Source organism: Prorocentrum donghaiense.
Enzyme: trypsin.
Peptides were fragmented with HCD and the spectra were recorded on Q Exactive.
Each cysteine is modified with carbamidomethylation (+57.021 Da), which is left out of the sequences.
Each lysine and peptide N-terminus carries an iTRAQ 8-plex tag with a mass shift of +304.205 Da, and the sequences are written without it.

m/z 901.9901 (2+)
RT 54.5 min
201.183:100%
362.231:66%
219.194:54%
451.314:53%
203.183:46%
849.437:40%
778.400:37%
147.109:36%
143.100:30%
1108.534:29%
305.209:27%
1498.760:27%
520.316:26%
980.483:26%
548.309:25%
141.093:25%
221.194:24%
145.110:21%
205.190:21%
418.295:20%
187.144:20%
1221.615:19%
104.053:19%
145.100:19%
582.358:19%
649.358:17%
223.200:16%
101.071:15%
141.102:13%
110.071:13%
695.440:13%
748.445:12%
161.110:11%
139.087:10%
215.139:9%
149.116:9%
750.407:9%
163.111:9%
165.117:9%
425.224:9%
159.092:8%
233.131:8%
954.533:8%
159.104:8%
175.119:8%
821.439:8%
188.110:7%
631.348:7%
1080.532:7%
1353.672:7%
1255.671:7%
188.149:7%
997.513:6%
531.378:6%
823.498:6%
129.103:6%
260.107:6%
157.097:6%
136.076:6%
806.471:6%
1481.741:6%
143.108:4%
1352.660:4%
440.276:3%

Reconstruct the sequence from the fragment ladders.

Precursor neutral mass is 1801.966 Da (m/z 901.9901, charge state 2+).

Beginning at water plus a proton (19.018), read the y ions from the C-terminus:
y1 451.314: +432.296 = K(+304.21)
y2 582.358: +131.044 = M
y3 695.440: +113.082 = L/I
y4 823.498: +128.058 = Q
y5 954.533: +131.035 = M
y? 1255.671: +301.138 = an unread stretch
End of the y ladder to MH+: 547.30 = a gap that fits D + Q, or E + N, or G + W, after taking off the terminal +304.21 (order open)

b ladder, starting at 1.007 for a proton, read from the N-terminus:
b1 362.231: +361.224 = G with the terminal +304.21
b2 548.309: +186.078 = W
b3 649.358: +101.049 = T
b4 778.400: +129.042 = E
b5 849.437: +71.037 = A
b6 980.483: +131.046 = M
b7 1108.534: +128.051 = Q
b8 1221.615: +113.081 = L/I
b9 1352.660: +131.045 = M
Last b -> MH+ - H2O (whole peptide): 432.30 = K(+304.21)

Matched peptide: GWTEAMQLMK. Calculated mass: 1801.968 Da. The ladders do not distinguish L from I.

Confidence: confident
Ion assignments: 451.314 = y1 | 582.358 = y2 | 695.440 = y3 | 823.498 = y4 | 954.533 = y5 | 1255.671 = y8 | 362.231 = b1 | 548.309 = b2 | 649.358 = b3 | 778.400 = b4 | 849.437 = b5 | 980.483 = b6 | 1108.534 = b7 | 1221.615 = b8 | 1352.660 = b9 | 806.471 = y4-NH3 | 631.348 = b3-H2O | 520.316 = a2 | 750.407 = a4 | 821.439 = a5 | 1080.532 = a7 | 101.071 = imm. Q | 104.053 = imm. M | 159.092 = imm. W | 305.209 = whole tag